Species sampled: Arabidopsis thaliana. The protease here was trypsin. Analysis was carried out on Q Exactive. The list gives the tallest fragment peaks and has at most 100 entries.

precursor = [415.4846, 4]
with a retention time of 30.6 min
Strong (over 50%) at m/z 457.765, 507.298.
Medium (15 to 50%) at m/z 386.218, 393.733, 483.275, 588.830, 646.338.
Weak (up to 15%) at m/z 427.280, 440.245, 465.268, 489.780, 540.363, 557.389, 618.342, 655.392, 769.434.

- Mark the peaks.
  507.30 (y8^2+); 457.77 (y7^2+); 646.34 (b5); 483.28 (b4); 588.83 (y9^2+); 393.73 (y6^2+); 386.22 (b3); 769.43 (y6-17); 427.28 (y3-17); 540.36 (y4-17); 655.39 (y5-17); 465.27 (b4-18); 618.34 (a5); 557.39 (y4)

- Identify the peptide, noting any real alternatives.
  KAWPYVQNDLRLR
Match probability: 99%

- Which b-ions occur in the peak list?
  b3, b4 and b5.